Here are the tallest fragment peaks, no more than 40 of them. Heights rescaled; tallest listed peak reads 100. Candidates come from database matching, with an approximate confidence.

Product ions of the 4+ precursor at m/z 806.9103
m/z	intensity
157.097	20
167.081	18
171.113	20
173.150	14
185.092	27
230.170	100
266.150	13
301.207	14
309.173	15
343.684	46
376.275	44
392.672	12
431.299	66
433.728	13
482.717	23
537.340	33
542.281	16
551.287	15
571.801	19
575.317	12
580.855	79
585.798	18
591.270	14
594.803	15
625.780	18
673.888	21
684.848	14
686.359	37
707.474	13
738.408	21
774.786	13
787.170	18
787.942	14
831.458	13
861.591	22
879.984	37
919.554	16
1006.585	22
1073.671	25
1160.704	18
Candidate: [TMT6plex]-AC[Carbamidomethyl]RS[Phospho]PTAQSPTPSVEADSPDQK[TMT6plex]K[TMT6plex]
Confidence in the match: near certain
Other candidates: none close
Modifications: a TMT 6/10/11-plex tag on the N-terminus, carbamidomethylation on C2, phosphorylation on S4, a TMT 6/10/11-plex tag on K22 and a TMT 6/10/11-plex tag on K23 | Elemental formula: C124[13C]12H226N34[15N]3O48PS | Mass error: -1.0 ppm | Explained intensity: 80% | Organism: Homo sapiens | Neutral mass: 3223.612 Da | Stretches of unproven order: C2-R3, P5-Q8, S9-T11, A16-D17, P19-D20, Q21-K22
Explained peaks:
157.10	internal SP-CO
167.08	internal SP-H2O
185.09	internal SP
230.17	intact tag
301.21	b1
309.17	b3^2
343.68	b4-H3PO4^2
376.28	y1
392.67	b4^2
431.30	y3^2
482.72	b6-H2O^2
537.34	y5^2
542.28	b8-H3PO4^2
580.86	y6^2
585.80	b9-H3PO4^2
591.27	b8^2
625.78	b9-H2O^2
673.89	y8^2
684.85	b11-H3PO4^2
686.36	b4-H3PO4
738.41	y9^2
787.94	y10^2
831.46	y11^2
861.59	y3
879.98	y12^2
1073.67	y5
1160.70	y6

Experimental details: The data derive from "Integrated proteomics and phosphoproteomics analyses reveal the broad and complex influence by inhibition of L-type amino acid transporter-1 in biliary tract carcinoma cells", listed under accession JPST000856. Taxon: Homo sapiens. The proteins underwent trypsin digestion. The data come from Q Exactive.